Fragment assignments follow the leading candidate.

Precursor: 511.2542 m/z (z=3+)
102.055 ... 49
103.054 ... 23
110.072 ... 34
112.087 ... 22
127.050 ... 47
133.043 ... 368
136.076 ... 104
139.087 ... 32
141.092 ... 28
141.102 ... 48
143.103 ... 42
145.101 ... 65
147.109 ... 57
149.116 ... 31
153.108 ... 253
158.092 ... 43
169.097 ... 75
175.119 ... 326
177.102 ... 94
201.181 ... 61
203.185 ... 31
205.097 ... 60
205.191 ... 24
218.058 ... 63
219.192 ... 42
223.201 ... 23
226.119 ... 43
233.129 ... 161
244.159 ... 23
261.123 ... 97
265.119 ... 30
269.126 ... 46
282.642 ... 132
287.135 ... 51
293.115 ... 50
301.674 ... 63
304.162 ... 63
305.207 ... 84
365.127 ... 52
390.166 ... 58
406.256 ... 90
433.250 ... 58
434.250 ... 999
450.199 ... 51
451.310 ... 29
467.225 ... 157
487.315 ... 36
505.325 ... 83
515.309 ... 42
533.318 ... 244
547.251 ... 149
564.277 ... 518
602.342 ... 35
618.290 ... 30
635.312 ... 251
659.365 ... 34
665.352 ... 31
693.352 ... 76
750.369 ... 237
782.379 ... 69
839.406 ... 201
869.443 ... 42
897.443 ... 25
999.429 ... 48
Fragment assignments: 102.055 is imm(E), 112.087 is imm(R-NH3), 133.043 is imm(C(cam)), 136.076 is imm(Y), 141.102 is internal AP-CO, 158.092 is y1-NH3+, 169.097 is internal AP, 175.119 is y1+, 177.102 is internal GF-CO, 205.097 is internal GF, 218.058 is internal C[Carbamidomethyl]G, 233.129 is internal PY-CO, 261.123 is internal PY, 282.642 is y4++, 287.135 is y2-NH3+, 304.162 is y2+, 365.127 is internal C[Carbamidomethyl]GF, 390.166 is internal PYE, 406.256 is a1+, 434.250 is b1+, 450.199 is y3-NH3+, 467.225 is y3+, 505.325 is a2+, 515.309 is b2-H2O+, 533.318 is b2+, 547.251 is y4-NH3+, 564.277 is y4+, 618.290 is y5-NH3+, 635.312 is y5+, 665.352 is a3+, 693.352 is b3+, 750.369 is b4+, 782.379 is y6+, 839.406 is y7+, 869.443 is a5+, 897.443 is b5+, 999.429 is y8+
Candidate: [iTRAQ8plex]-EVC[Carbamidomethyl]GFAPYER
P(correct): 0.99
Elemental formula: C61[13C]7H102N17[15N]O20S | Calculated monoisotopic mass: 1530.7444 Da | Precursor error: -2.3 ppm | Bond coverage: 9 of 9 | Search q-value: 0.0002 | Stretches of unproven order: none

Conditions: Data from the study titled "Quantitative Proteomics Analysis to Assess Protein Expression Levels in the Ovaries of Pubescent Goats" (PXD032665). The sample comes from Capra hircus. Experimental condition: strain: Anhui white goat; material: ovary; itraq mix: prepubertal and pubertal ovaries. Proteins were proteolysed with trypsin. The spectra were recorded on Q Exactive HF.